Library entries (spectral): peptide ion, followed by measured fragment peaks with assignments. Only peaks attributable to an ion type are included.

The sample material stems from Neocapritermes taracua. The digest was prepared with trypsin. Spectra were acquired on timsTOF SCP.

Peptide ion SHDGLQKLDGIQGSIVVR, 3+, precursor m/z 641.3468
1922.026  1000 [prec]
1697.938  107 [y16]
630.386  91 [y6]
758.443  85 [y7]
1164.586  48 [b11]
1136.595  46 [a11]
1582.914  41 [y15]
994.486  40 [b9]
1834.993  40 [y17]
1292.644  37 [b12]
638.282  32 [b6]
225.097  29 [b2]
340.122  26 [b3]
1051.504  24 [b10]
510.224  23 [b5]
928.545  21 [y9]
573.367  19 [y5]
879.459  19 [b8]
766.378  15 [b7]
1043.572  14 [y10]
1549.776  11 [b15]
397.141  11 [b4]
Conf.: 0.99

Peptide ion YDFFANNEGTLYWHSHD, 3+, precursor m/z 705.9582
1543.640  1000 [y13]
1837.773  701 [y15]
1690.707  636 [y14]
279.095  473 [b2]
681.267  456 [y5]
844.328  438 [y6]
426.163  415 [b3]
495.190  368 [y4]
1526.618  245 [y13-NH3]
251.101  244 [a2]
1115.480  240 [y9]
1952.801  233 [y16]
736.806  208 [y12++]
1673.681  177 [y14-NH3]
1819.760  168 [y15-H2O]
1358.563  164 [y11]
358.132  153 [y3]
2115.865  138 [prec]
267.147  137 [internal FF-CO]
957.409  134 [y7]
573.228  128 [b4]
545.235  128 [a4]
295.141  101 [internal FF]
1058.466  86 [y8]
728.298  80 [y12-NH3++]
644.265  77 [b5]
1226.512  68 [y10-H2O]
481.201  66 [internal DFFA]
411.171  63 [internal WHS]
480.216  47 [internal FFAN]
663.256  46 [y5-H2O]
968.396  45 [y16-NH3++]
872.352  43 [b7]
300.128  38 [internal ANN]
447.193  37 [internal FANN]
1341.538  37 [y11-NH3]
Conf.: 0.99

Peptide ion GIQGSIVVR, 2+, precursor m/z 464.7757
630.386  1000 [y6]
758.440  631 [y7]
741.419  316 [y7-NH3]
373.251  282 [y3]
573.368  222 [y5]
740.432  104 [y7-H2O]
486.337  100 [y4]
612.377  34 [y6-H2O]
Conf.: 0.99